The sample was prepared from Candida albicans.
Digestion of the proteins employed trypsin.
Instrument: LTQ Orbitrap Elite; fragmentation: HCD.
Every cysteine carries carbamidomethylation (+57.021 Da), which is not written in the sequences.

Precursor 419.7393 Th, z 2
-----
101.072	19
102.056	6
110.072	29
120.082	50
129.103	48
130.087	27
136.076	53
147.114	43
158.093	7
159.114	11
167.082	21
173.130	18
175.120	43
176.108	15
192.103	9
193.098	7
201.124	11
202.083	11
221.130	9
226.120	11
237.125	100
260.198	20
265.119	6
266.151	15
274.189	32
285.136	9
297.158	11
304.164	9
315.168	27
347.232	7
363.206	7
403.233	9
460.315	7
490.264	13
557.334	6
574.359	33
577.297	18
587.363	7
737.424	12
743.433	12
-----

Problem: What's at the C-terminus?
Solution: Lysine, K.

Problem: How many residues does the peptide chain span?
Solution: 7 amino acid residues.

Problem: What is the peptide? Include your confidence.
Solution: TYNSLIK (confidence 98%)

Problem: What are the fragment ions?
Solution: 129.103 [y1-H2O+]; 130.087 [y1-NH3+]; 136.076 [Y immonium]; 147.114 [y1+]; 237.125 [a2+]; 260.198 [y2+]; 265.119 [b2+]; 297.158 [internal NSL-H2O]; 315.168 [internal NSL]; 460.315 [y4+]; 557.334 [y5-NH3+]; 574.359 [y5+]; 737.424 [y6+]

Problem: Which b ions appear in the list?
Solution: b2.

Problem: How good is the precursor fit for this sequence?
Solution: The calculated m/z is 419.7371, so the error is +5.3 ppm.

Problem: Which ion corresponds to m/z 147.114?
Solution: The ion at m/z 147.114 is y1+, corresponding to the last residue (K), charge 1+.

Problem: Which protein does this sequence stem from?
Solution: ATP-dependent RNA helicase SUV3, mitochondrial (SUV3, Q59TB2), residues 228 to 234.